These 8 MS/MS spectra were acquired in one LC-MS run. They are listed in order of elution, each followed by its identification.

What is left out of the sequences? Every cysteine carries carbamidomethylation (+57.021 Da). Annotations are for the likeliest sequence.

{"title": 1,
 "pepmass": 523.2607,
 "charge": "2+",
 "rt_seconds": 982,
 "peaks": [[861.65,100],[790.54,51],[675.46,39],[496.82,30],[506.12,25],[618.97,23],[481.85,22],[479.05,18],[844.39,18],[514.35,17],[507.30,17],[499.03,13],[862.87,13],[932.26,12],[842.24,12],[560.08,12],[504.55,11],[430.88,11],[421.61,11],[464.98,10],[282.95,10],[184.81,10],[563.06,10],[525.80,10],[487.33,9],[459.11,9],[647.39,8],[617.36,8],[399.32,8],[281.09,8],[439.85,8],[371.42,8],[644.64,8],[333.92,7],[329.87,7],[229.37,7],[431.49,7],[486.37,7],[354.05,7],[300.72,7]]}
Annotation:
- b2, 184.81
- b4-NH3, 354.05
- y5 or y9²⁺, 430.88
- prec-H2O²⁺, 514.35
- y6, 560.08
- y7, 675.46
- y8, 790.54
- b9, 842.24
- y9, 861.65
- y10, 932.26
Matches:
  LAADDEIGGGK (0.95)
Precursor error: -1.8 ppm; Matched intensity: 43%

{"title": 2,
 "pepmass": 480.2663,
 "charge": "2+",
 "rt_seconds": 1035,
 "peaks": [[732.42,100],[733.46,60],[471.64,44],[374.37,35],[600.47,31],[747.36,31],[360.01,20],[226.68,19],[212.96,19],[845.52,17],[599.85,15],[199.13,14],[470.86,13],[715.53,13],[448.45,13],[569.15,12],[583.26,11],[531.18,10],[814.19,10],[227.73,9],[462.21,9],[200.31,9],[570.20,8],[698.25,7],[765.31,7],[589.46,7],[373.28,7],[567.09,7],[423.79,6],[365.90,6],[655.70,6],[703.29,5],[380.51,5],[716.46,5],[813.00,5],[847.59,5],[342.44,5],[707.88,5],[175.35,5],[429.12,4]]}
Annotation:
- b2, 212.96
- b3, 360.01
- y6²⁺, 374.37
- y7²⁺, 423.79
- a4, 429.12
- b5, 570.20
- b6, 698.25
- y6, 747.36
Matches:
  IVM[+15.9949]PIKNE (0.85)
Precursor error: +2.4 ppm; Matched intensity: 21%

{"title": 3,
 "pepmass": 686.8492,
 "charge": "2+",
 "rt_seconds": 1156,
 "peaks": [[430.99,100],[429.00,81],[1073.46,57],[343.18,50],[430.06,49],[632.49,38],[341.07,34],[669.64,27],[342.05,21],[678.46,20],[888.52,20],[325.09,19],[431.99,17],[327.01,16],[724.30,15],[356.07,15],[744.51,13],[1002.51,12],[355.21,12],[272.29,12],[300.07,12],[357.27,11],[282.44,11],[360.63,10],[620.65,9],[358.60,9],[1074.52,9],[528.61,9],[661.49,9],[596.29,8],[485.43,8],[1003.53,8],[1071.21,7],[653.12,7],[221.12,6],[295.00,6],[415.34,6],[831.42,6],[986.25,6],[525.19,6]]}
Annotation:
- a2, 272.29
- b2, 300.07
- a3, 343.18
- b4, 485.43
- b5-NH3, 525.19
- b6-NH3, 596.29
- y6, 632.49
- b7-NH3, 724.30
- y8, 831.42
- y9, 888.52
- y10, 1002.51
- y10 13C, 1003.53
- y11, 1073.46
- y11 13C, 1074.52
Matches:
  WIANGAQPSETAK (0.90)
Precursor error: +4.1 ppm; Matched intensity: 33%

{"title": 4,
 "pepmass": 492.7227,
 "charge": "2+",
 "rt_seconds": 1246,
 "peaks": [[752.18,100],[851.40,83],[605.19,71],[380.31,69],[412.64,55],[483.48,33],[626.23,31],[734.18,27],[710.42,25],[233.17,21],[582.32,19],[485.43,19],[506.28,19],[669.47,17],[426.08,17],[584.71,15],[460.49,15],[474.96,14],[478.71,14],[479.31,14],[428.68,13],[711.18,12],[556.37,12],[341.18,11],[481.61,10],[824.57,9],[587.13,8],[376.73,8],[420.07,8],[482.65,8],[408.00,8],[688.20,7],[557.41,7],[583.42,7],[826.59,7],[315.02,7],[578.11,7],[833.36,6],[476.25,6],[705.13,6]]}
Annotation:
- y2, 233.17
- b4-H2O, 341.18
- y3, 380.31
- y4, 479.31
- prec-H2O²⁺, 483.48
- b5, 506.28
- b6, 605.19
- y5, 626.23
- b7, 752.18
- b8-H2O, 833.36
- b8, 851.40
Matches:
  ATSVM[+15.9949]VM[+15.9949]VD (0.95)
Precursor error: +0.5 ppm; Matched intensity: 54%

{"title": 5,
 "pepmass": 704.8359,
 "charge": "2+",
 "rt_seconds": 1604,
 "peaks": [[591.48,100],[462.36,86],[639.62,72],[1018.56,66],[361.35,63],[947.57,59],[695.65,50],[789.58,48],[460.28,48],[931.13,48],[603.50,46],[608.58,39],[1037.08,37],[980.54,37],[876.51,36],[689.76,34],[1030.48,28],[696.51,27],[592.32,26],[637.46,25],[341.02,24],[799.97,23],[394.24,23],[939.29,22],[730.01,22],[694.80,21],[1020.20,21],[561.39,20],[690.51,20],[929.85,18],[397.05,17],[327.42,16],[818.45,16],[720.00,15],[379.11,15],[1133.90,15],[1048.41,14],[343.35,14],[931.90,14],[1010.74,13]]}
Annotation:
- y3-H2O, 343.35
- y3, 361.35
- y4, 460.28
- b4, 462.36
- y5, 591.48
- y5 13C, 592.32
- prec-H2O²⁺, 695.65
- y7, 789.58
- b8, 818.45
- y8, 876.51
- y9, 947.57
- y10, 1018.56
- b10-H2O, 1030.48
- b10, 1048.41
Matches:
  M[+15.9949]ENAASVVMVDAR (0.99)
Precursor error: +6.1 ppm; Matched intensity: 49%

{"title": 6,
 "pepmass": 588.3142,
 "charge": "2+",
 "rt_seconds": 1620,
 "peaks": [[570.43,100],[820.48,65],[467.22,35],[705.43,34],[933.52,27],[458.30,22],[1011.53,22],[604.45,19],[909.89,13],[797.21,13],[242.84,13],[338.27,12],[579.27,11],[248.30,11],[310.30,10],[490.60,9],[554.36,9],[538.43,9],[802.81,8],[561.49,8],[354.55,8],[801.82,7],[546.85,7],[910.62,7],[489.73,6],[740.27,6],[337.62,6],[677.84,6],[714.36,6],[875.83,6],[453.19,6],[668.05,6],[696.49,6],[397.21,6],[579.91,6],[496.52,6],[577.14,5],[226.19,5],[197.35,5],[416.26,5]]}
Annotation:
- b2-NH3, 226.19
- y2, 248.30
- b3-H2O, 338.27
- b4-H2O, 453.19
- y8-H2O²⁺, 458.30
- y8²⁺, 467.22
- y4, 490.60
- b5-H2O, 554.36
- prec-H2O²⁺, 579.27
- y5, 604.45
- y6, 705.43
- y7, 820.48
- b8-H2O, 910.62
- y8, 933.52
- b9-H2O, 1011.53
Matches:
  ELIDTNEITK (0.98)
Precursor error: +4.9 ppm; Matched intensity: 51%

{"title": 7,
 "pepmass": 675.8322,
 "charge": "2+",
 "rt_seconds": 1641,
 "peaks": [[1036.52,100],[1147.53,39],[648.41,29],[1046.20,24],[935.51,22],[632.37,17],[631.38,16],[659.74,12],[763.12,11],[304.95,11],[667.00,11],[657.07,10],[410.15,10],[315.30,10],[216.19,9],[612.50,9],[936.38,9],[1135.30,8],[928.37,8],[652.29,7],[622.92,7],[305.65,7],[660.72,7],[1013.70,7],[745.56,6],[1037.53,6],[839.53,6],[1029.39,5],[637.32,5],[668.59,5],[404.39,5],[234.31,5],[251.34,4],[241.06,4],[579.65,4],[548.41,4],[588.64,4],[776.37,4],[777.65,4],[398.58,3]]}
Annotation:
- b2, 216.19
- y3, 304.95
- b3, 315.30
- y4, 404.39
- y6-NH3, 631.38
- y6, 648.41
- prec-H2O²⁺, 667.00
- y7-H2O, 745.56
- y9, 935.51
- y9 13C, 936.38
- b10-NH3, 1029.39
- y10, 1036.52
- y10 13C, 1037.53
- y11, 1135.30
- b11, 1147.53
Matches:
  TNVTGDDPFVTGK (0.99)
Precursor error: +2.6 ppm; Matched intensity: 61%

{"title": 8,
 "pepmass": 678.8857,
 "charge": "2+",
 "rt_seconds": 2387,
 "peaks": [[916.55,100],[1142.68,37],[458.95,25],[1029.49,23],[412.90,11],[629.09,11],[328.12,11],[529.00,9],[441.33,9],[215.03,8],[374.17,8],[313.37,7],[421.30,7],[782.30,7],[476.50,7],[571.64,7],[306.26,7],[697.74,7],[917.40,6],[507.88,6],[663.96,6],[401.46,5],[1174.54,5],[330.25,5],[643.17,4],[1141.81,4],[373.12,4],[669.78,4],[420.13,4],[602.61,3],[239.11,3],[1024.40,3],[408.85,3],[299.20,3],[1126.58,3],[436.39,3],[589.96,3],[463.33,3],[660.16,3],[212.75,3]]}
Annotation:
- b2, 215.03
- b3, 328.12
- b4, 441.33
- y8²⁺, 458.95
- y4, 476.50
- y8, 916.55
- y8 13C, 917.40
- y9, 1029.49
- y10, 1142.68
Matches:
  TIILPDDLDTIK (0.85)
Precursor error: +1.5 ppm; Matched intensity: 58%

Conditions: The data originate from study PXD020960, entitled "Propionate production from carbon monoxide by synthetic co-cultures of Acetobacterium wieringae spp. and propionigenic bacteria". Organisms in this study: Acetobacterium wieringae and Anaerotignum neopropionicum DSM 3847. Experimental condition: strain: Acetobacterium wieringae strain JM + Anaerotignum neopropionicum DSM 3847; material: cell pellet; treatment: carbon monoxide with 20 mM acetate; medium: basal medium with 1 mM formate, 0.1 g/L yeast extract, 20 mM acetate, CO/N2/CO2 (50:30:20) headspace; time: day 15; extract: SDS lysate, in-gel trypsin digest; fraction: gel slice 4. The proteins were cleaved with trypsin. Instrument used: LTQ Orbitrap. Fragmentation used: CID. Fragment masses are of low resolution, good to about 0.5 m/z.